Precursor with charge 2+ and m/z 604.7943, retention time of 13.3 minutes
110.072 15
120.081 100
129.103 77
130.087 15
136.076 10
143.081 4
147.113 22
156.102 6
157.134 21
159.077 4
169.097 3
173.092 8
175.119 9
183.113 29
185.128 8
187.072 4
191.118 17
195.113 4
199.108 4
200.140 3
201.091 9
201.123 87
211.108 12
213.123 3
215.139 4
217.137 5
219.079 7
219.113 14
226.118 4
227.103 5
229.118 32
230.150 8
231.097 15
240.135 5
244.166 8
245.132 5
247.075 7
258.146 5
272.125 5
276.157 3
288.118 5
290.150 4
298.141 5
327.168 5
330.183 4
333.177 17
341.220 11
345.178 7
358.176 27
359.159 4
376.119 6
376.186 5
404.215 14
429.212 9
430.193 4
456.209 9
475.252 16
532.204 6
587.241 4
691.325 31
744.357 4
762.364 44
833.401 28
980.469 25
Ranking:
1) EVFAASEAAGEK (near certain)
Precursor error: +1.6 ppm | Intensity explained: 71% | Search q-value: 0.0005 | Neutral mass: 1207.574 Da
Ions assigned: {"imm(F)": 120.081, "y1-H2O": 129.103, "y1-NH3": 130.087, "internal AA": 143.081, "y1": 147.113, "internal AS": 159.077, "internal GE": 187.072, "internal FA-CO": 191.118, "a2": 201.123, "b2-H2O": 211.108, "internal FA": 219.113, "b2": 229.118, "y2-H2O": 258.146, "internal EAA": 272.125, "y2": 276.157, "internal ASE": 288.118, "internal FAA": 290.150, "y3": 333.177, "b3-H2O": 358.176, "internal AASE": 359.159, "b3": 376.186, "y4": 404.215, "b4-H2O": 429.212, "y5": 475.252, "y7": 691.325, "y8-H2O": 744.357, "y8": 762.364, "y9": 833.401, "y10": 980.469}

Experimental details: Digestion was done with trypsin. Recorded on Q Exactive.